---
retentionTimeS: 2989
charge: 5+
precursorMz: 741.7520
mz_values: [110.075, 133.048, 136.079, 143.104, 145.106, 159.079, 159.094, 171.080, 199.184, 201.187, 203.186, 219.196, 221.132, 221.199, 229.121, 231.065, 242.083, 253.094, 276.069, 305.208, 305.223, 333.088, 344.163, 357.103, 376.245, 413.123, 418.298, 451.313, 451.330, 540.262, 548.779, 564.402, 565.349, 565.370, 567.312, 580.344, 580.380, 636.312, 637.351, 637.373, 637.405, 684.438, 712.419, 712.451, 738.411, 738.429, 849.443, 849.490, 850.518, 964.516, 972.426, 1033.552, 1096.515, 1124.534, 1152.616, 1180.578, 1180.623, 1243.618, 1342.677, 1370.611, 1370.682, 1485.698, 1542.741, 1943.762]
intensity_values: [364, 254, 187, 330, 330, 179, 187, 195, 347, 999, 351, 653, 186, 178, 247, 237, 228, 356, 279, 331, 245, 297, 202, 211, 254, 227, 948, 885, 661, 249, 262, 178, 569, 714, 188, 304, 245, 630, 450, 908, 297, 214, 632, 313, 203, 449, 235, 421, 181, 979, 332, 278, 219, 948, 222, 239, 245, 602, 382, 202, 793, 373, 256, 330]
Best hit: [iTRAQ8plex]-LFFHDC[Carbamidomethyl]FVN[Deamidated]GC[Carbamidomethyl]DGSILLDDTSTFTGEK[iTRAQ8plex] (likely, 70%); alternatively [iTRAQ8plex]-LFFHDC[Carbamidomethyl]FVNGC[Carbamidomethyl]DGSILLDDTSTFTGEK[iTRAQ8plex] via the M+1 peak (long shot, 10%); alternatively anything else (long shot, 20%)
The extra dalton could be deamidation or an isotope peak.
Identified fragments under the best match:
ion	m/z
internal N[Deamidated]GC[Carbamidomethyl]	333.088
internal HDC[Carbamidomethyl]	413.123
b1	418.298
y1	451.313
b2	565.370
b7²⁺	636.312
y3	637.373
a3	684.438
y4	738.429
b4	849.490
b5	964.516
b14-H2O²⁺	972.426
y26³⁺	1096.515
b6	1124.534
b8	1370.682
b9	1485.698
b10	1542.741

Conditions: Sample source (organism): Arachis hypogaea. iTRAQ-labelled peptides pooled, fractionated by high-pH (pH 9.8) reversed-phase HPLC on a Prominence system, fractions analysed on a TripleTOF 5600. Proteins were cut into peptides with trypsin. Measurements were performed with TripleTOF 5600 as the instrument.